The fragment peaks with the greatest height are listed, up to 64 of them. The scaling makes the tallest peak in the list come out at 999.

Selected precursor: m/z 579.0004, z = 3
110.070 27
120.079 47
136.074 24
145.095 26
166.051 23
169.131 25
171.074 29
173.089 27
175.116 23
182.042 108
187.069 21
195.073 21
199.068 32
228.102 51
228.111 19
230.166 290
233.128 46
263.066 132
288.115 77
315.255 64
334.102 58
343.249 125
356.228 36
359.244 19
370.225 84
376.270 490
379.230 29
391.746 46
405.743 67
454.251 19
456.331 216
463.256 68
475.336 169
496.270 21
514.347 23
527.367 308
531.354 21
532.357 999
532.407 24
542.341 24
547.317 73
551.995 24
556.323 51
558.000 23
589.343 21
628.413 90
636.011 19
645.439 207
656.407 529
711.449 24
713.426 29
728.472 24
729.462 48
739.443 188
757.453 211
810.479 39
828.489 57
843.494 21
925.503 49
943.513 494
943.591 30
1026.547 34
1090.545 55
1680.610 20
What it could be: {"[TMT6plex]-LLAETADM[Oxidation]IGVK[TMT6plex]": "99%"}
PTMs: a TMT 6/10/11-plex tag on the N-terminus, oxidation on M8 and a TMT 6/10/11-plex tag on K12
Chemical formula: C71[13C]8H137N15[15N]2O23S
Monoisotopic mass: 1734.0003 Da
Share of listed intensity explained: 81%
Cleavages seen: 11 of 11
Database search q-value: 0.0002
From protein: Calcium-binding protein 1 (Cabp1, Q9JLK7)
Organism: Mus musculus
Observed mass: 1733.979 Da
Order not fixed by the main ion series: none
Peak identities:
532.357: y3
656.407: b4
943.513: b7
376.270: y1
527.367: b3
230.166: intact tag
456.331: b2
757.453: b5
645.439: y4
739.443: b5-H2O
475.336: y2
263.066: int DM[Oxidation]
343.249: b1
628.413: y4-NH3
288.115: int TAD
315.255: a1
334.102: int ADM[Oxidation]
828.489: b6
1090.545: b8
925.503: b7-H2O
729.462: a5
810.479: b6-H2O
1026.547: b8-CH4SO
173.089: int TA
145.095: int TA-CO
728.472: y5-CH4SO
514.347: y3-H2O
187.069: int AD
843.494: y6-CH4SO
359.244: y1-NH3
454.251: y6^2+

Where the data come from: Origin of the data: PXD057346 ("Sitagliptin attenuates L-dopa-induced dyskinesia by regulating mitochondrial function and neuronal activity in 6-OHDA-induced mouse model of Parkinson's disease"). Species sampled: Mus musculus. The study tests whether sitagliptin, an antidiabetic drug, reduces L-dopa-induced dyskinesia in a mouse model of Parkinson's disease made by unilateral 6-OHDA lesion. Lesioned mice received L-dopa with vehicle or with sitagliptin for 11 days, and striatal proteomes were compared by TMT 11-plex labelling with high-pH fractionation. Sample details: run type: fraction series; material: striatum; mixed conditions: vehicle + L-dopa and sitagliptin + L-dopa; fraction: fraction 09. Digestion was done with trypsin. Precursors were fragmented using HCD; instrument: Orbitrap Exploris 240.